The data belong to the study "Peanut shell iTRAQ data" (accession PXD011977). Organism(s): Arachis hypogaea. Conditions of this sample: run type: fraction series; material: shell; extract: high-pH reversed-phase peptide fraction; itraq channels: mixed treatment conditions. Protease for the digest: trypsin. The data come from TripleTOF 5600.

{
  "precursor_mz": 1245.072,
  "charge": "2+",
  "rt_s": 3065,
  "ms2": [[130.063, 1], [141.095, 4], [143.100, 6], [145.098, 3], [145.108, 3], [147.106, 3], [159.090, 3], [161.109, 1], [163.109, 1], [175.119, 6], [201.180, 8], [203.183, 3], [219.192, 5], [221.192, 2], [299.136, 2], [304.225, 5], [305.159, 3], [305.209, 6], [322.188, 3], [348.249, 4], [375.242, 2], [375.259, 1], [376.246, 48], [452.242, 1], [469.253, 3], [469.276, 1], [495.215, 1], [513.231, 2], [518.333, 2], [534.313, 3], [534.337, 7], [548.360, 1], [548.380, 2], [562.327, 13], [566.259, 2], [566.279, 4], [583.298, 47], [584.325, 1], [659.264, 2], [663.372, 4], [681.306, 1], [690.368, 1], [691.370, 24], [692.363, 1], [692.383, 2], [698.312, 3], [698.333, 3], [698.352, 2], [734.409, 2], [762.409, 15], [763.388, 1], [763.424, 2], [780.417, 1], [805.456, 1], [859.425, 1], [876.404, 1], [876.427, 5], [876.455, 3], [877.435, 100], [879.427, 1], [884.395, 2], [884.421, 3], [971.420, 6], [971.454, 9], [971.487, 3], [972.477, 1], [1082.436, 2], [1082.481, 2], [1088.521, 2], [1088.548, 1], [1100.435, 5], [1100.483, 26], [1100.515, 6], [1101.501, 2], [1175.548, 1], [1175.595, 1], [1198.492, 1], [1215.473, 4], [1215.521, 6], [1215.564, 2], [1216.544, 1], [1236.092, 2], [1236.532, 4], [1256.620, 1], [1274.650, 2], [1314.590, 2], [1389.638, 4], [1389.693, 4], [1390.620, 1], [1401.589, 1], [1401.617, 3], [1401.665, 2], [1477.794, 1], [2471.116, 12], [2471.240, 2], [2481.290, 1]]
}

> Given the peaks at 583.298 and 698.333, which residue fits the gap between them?
The distance between the peaks is 115.035, which fits the residue mass of aspartate (D), 115.027.

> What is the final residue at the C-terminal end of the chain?
The residue is arginine (R).

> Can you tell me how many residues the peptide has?
Residues: 18.

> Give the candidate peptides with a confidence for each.
(itraq8)-AWEADPNSVDESWDNFFR (firm)

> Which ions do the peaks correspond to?
159.090 [Imm-W], 175.119 [y1], 299.136 [PNS internal], 305.159 [y2-NH3], 322.188 [y2], 348.249 [a1], 376.246 [b1], 469.253 [y3], 513.231 [PNSVD internal], 534.337 [a2], 562.327 [b2], 566.279 [y4-NH3], 583.298 [y4], 663.372 [a3], 681.306 [y5-NH3], 691.370 [b3], 698.333 [y5], 734.409 [a4], 762.409 [b4], 859.425 [b5-H2O], 877.435 [b5], 884.395 [y6], 971.454 [y7], 1082.481 [y8-H2O], 1088.521 [b7], 1100.483 [y8], 1175.548 [b8], 1198.492 [y9-NH3], 1215.521 [y9], 1236.532 [precursor-NH3 2+], 1256.620 [b9-H2O], 1274.650 [b9], 1314.590 [y10], 1389.638 [b10], 1401.617 [y11]